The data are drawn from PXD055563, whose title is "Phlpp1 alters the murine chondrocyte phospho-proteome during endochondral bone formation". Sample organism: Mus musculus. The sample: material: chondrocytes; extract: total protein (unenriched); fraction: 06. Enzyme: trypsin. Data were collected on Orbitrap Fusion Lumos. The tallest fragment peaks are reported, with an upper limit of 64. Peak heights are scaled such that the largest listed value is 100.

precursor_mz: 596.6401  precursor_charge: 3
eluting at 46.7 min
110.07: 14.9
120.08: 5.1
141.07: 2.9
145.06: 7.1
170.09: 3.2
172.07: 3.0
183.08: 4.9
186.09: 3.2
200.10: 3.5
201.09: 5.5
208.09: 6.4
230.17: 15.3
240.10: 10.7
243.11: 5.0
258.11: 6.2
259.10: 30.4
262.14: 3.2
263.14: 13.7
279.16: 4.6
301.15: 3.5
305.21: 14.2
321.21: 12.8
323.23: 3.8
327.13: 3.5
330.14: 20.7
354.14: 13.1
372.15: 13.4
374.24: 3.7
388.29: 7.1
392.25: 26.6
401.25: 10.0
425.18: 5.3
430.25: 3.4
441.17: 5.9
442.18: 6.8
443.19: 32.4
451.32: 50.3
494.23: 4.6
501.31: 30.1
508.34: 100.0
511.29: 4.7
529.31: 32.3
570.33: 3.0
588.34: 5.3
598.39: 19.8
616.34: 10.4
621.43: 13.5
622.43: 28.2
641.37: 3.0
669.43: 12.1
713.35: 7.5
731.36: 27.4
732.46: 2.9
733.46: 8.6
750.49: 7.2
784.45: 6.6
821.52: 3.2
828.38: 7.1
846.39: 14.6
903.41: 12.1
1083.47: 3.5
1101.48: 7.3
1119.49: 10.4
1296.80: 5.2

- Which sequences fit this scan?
  [+304.2071]-SHSDN[+0.9840]GTDAFK[+304.2071] (confidence 0.99)

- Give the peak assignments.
  y(1)	451.32
y(2)	598.39
y(3)	669.43
y(4)	784.45
b(1)	392.25
b(2)	529.31
b(3)	616.34
b(4)	731.36
b(5)	846.39
b(6)	903.41
b(8)	1119.49
b(2)-H2O	511.29
b(4)-H2O	713.35
b(5)-H2O	828.38
b(8)-H2O	1101.48
a(2)	501.31
a(3)	588.34
H immonium	110.07
F immonium	120.08
cleaved tag	305.21

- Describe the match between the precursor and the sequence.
  The deviation from the calculated m/z of 596.6400 is +0.1 ppm.

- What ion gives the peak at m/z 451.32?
  The identity of the m/z 451.32 peak is y(1): the last residue (K), charge 1+.

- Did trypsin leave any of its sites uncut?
  No site was missed.